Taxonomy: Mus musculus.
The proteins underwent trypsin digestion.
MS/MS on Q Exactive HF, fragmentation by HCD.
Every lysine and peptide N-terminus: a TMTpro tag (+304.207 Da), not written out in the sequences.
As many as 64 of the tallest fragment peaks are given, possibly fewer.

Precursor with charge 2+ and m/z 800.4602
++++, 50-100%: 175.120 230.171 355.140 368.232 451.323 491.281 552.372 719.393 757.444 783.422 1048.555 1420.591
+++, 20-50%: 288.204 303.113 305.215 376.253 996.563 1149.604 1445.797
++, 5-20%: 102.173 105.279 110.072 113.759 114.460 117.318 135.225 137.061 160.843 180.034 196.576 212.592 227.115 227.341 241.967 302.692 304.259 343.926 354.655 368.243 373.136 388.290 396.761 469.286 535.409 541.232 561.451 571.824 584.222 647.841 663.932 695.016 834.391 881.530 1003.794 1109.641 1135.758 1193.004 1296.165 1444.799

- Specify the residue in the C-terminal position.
  Lysine [K].

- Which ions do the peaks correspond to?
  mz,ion
451.323,y1
552.372,y2
881.530,y5
996.563,y6
1109.641,y7
376.253,b1
491.281,b2
719.393,b4
1048.555,b7
1149.604,b8
305.215,tag ion

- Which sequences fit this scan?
  ADLDTLDTK
Probability correct: 99%
Close rivals: none found

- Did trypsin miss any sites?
  No.

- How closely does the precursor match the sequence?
  The theoretical m/z is 800.4579, which gives an error of +2.9 ppm.

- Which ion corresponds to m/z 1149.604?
  m/z 1149.604 is assigned as b8, that is, the first 8 residues (ADLDTLDT), charge 1+.

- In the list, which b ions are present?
  b1, b2, b4, b7 and b8.